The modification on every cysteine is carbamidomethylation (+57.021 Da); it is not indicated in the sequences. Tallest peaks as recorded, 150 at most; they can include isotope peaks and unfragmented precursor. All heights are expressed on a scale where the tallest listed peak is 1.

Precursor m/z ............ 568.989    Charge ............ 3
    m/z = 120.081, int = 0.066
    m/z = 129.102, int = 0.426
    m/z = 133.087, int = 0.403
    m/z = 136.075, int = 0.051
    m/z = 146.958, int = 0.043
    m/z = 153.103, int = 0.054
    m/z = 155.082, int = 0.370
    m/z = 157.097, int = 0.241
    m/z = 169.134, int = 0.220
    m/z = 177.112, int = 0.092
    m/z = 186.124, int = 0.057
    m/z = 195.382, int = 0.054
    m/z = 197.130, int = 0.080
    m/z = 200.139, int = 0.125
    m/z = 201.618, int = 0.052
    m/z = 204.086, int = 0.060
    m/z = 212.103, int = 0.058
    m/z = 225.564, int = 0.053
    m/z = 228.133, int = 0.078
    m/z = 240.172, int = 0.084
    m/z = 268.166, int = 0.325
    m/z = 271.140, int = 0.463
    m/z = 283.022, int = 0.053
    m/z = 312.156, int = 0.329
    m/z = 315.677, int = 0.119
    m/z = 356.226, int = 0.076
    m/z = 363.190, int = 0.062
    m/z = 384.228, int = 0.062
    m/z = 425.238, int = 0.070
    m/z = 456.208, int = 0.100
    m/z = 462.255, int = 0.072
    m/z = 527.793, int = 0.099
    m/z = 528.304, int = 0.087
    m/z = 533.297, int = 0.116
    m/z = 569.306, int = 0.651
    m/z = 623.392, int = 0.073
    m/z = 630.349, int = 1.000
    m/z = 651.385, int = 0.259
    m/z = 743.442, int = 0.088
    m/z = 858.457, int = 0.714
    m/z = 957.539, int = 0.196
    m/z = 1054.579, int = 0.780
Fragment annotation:
mz,ion
363.190,y3
462.255,y4
533.297,y5
630.349,y6
315.677,y6^2
743.442,y7
858.457,y8
957.539,y9
1054.579,y10
527.793,y10^2
157.097,b2
271.140,b3
384.228,b4
651.385,b7
129.102,a2
623.392,a7
155.082,int PG
169.134,int PV-28
197.130,int PV
200.139,int NL-28
228.133,int NL
268.166,int LPG
312.156,int PVD
425.238,int LPVD
Match: GVNLPGLPVDLPAVSEK, low, 50% or GVNLPGIPVDLPAVSEK, low, 50%
Mass alone cannot separate the I and L versions.

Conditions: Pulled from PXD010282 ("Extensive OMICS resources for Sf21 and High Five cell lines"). The study covers Spodoptera frugiperda and Trichoplusia ni. The sample: strain: High Five; material: cells; extract: tryptic peptides, high pH reversed-phase prefractionated; method: MaxQuant Andromeda peak list, HCD FTMS. Proteolysis: trypsin. Processing: isotope clusters collapsed and converted to charge 1; other peaks left as measured.